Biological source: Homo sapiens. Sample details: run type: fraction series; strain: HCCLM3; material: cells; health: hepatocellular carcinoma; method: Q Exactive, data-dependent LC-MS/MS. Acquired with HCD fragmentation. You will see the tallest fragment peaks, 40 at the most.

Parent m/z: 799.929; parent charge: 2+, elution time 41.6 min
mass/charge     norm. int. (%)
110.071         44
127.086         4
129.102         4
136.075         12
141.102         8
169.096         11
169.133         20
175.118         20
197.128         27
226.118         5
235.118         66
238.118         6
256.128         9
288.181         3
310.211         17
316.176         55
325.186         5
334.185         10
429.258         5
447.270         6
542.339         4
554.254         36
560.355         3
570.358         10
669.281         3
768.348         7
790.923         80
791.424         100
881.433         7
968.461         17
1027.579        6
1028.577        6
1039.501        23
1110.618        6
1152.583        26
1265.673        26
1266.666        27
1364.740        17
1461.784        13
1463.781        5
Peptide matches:
1. HPVILASIVDSYER	0.99
Modified residues: none | Chemical formula: C72H115N19O22 | Calculated monoisotopic mass: 1597.8464 Da | Intensity explained: 90% | Source protein: Eukaryotic translation initiation factor 3 subunit F (EIF3F, O00303) | Protein positions: 95-108 | Neutral mass: 1597.843 Da | Stretches of unproven order: S11-E13
Annotated peaks:
y1: 175.118
y4: 554.254
y5: 669.281
y6: 768.348
y7: 881.433
y8: 968.461
y9: 1039.501
y10: 1152.583
y11: 1265.673
y12: 1364.740
y13: 1461.784
b2: 235.118
b3: 334.185
b4: 447.270
b5: 560.355
b3-H2O: 316.176
b4-H2O: 429.258
b5-H2O: 542.339
b10-H2O: 1027.579
parent-H2O++: 790.923
internal PV-CO: 169.133
internal PV: 197.128
internal PVI: 310.211
imm H: 110.071
imm Y: 136.075
parent-H2O++ iso1: 791.424
b10-H2O iso1: 1028.577
y11 iso1: 1266.666